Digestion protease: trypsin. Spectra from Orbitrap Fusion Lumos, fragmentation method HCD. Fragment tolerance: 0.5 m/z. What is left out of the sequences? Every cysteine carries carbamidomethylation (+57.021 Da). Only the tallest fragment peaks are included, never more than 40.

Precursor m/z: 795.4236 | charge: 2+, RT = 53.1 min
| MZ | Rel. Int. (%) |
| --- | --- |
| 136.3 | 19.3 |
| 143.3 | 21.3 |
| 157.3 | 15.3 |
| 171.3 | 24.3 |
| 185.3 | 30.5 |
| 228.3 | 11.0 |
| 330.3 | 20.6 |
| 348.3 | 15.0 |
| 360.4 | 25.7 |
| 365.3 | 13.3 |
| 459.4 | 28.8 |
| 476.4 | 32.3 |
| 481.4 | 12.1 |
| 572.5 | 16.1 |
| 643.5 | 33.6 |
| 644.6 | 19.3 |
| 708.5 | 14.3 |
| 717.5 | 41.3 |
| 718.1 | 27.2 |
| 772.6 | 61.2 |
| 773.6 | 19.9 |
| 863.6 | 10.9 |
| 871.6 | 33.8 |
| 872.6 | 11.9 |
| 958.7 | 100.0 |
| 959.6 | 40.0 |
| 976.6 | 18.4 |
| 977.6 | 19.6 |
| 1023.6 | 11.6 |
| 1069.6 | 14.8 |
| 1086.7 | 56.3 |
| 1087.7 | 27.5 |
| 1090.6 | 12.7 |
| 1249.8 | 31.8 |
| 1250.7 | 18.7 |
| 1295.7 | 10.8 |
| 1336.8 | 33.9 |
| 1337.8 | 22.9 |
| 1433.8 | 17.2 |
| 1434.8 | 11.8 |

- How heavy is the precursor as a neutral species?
  The neutral mass is 1588.833 Da, from (m/z − 1.00728) × 2.

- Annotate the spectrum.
  360.4 -> y3, 459.4 -> y4, 572.5 -> y5, 643.5 -> y6, 772.6 -> y7, 871.6 -> y8, 958.7 -> y9, 1086.7 -> y10, 1249.8 -> y11, 1336.8 -> y12, 1433.8 -> y13, 717.5 -> y13^2, 157.3 -> b2, 1069.6 -> y10-NH3, 708.5 -> y13-H2O^2, 476.4 -> a5, 136.3 -> immonium Y, 773.6 -> y7 isotope, 872.6 -> y8 isotope, 959.6 -> y9 isotope, 1087.7 -> y10 isotope, 1250.7 -> y11 isotope, 1337.8 -> y12 isotope, 1434.8 -> y13 isotope

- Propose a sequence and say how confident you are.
  GVPSYQSVEAIVGQR
Chance of being right: 99%
Other candidates: none close